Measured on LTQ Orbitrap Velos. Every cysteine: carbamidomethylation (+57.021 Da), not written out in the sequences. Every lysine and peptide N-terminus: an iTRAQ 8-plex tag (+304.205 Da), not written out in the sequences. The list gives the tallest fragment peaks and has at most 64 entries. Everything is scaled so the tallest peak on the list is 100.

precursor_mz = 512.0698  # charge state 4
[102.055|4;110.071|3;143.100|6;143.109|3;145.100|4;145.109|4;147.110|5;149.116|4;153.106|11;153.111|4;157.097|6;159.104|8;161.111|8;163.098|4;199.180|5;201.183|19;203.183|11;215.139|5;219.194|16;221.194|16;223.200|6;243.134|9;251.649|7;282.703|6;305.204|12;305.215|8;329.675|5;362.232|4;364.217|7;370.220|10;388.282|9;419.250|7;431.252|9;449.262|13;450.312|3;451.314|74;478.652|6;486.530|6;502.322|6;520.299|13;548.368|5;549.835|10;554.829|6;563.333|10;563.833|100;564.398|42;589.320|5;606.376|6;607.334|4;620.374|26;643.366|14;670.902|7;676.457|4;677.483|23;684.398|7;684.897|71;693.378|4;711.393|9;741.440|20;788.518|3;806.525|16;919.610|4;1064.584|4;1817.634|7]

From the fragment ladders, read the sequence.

The precursor at m/z 512.0698, charge 4+, has a neutral mass of 2044.250 Da.

y fragments, read from the C-terminus, starting with one water and one proton (19.018):
y1 451.314: +432.296 = K(+304.21)
y2 564.398: +113.084 = L/I
y3 677.483: +113.085 = L/I
y4 806.525: +129.042 = E
y5 919.610: +113.085 = L/I
Last y ion to whole peptide (MH+): 1125.65 = residues not identified by this step

b series, read from the N-terminus, beginning at a proton (1.007):
b1 362.232: +361.225 = G with the terminal +304.21
b2 449.262: +87.030 = S
b3 520.299: +71.037 = A
b4 607.334: +87.035 = S

Across the two ladders, b 607.334 to the complement of y 919.610: 519.32 = a gap that could be K(+304.21) + S

Together the steps give GSAS[gap 519.32]LELLK, with each open stretch written as its mass. Mass does not tell L from I, so L stands for either.

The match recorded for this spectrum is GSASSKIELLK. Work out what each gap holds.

SK(itraq8) accounts for the 519.32 gap (calc. 519.332).
The whole peptide comes to 2044.266 Da, against 2044.250 measured.

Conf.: near certain, 99%
Assigned peaks:
mz,ion
563.833,b6(2+)
451.314,y1
684.897,b8(2+)
564.398,y2
620.374,b7(2+)
677.483,y3
741.440,b9(2+)
806.525,y4
520.299,b3
449.262,b2
243.134,internal IE
431.252,b2-H2O
305.215,intact tag
554.829,b6-H2O(2+)
282.703,y2(2+)
215.139,internal IE-CO
589.320,b4-H2O
102.055,immonium E
676.457,y6(2+)
362.232,b1
607.334,b4
919.610,y5
788.518,y4-H2O